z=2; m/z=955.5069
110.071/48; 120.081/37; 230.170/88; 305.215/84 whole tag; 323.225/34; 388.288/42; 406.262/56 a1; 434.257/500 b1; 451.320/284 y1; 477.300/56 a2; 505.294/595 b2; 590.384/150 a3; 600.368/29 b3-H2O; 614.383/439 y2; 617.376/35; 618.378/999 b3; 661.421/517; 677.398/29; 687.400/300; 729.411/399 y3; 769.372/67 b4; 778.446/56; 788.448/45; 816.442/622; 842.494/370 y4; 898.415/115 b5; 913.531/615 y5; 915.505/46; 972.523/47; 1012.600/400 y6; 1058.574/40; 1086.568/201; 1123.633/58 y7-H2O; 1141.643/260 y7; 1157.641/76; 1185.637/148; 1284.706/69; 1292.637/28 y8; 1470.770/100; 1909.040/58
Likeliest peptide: [TMTpro]-EAIC[Trioxidation]EVALDYK[TMTpro]
Confidence: 90%
Mods: a TMTpro tag on the N-terminus, trioxidation on C4 and a TMTpro tag on K11; Formula: C71[13C]14H138N14[15N]4O28S; Explained intensity: 68%; Backbone bonds with an ion: 10 of 10; Protein: Spectrin beta chain (Sptbn1, A6JQC5); Protein positions: 2258-2268; Species: Rattus norvegicus; Neutral mass: 1908.999 Da

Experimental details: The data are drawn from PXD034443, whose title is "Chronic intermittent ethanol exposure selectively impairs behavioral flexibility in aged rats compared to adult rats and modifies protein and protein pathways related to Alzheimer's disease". Species of origin: Rattus norvegicus. Sample conditions: material: hippocampus; time: young adult (8 weeks old at start); tmt mix: ethanol gavage and water gavage rats; fraction: 15. Digestion of the proteins employed trypsin. Spectrometer: Q Exactive HF.